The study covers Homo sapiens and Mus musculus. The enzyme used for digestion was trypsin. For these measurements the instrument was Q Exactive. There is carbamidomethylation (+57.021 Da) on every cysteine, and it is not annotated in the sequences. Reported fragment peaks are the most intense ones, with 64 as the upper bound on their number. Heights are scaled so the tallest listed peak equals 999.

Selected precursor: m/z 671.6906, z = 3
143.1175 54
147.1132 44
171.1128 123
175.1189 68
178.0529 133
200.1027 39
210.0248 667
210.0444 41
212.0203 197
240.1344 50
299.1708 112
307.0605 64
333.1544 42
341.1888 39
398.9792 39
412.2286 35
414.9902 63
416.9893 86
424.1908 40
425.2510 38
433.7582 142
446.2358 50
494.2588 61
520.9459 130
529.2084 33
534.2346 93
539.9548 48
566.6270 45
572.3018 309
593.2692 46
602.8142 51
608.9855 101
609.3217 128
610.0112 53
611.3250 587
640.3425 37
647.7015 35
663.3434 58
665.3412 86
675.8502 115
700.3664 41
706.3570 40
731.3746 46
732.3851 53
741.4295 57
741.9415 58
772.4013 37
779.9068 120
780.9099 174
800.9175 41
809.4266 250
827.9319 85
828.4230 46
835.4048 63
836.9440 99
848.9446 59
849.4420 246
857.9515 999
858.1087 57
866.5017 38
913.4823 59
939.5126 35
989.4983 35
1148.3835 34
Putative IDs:
1) VAQPGPLEPEEPRAGGRPR (very strong)
PTMs: none | Molecular formula: C86H141N29O27 | Bond coverage: 9 of 18 | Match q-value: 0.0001 | Protein match: DDRGK domain-containing protein 1 (DDRGK1, Q96HY6) | Protein positions: 47-65 | Taxon: Homo sapiens | Neutral mass: 2012.050 Da
Interpreted peaks: 857.9515 [y16^2], 611.3250 [y11^2], 572.3018 [y16^3], 809.4266 [y15^2], 849.4420 [y16-17^2], 780.9099 [y14^2], 433.7582 [y8^2], 171.1128 [b2], 675.8502 [y12^2], 299.1708 [b3], 175.1189 [y1], 494.2588 [int(PGPLE)], 848.9446 [y16-18^2], 143.1175 [a2], 732.3851 [y13^2], 602.8142 [y11-17^2], 800.9175 [y15-17^2], 200.1027 [int(AQ)], 866.5017 [y8], 772.4013 [y14-17^2]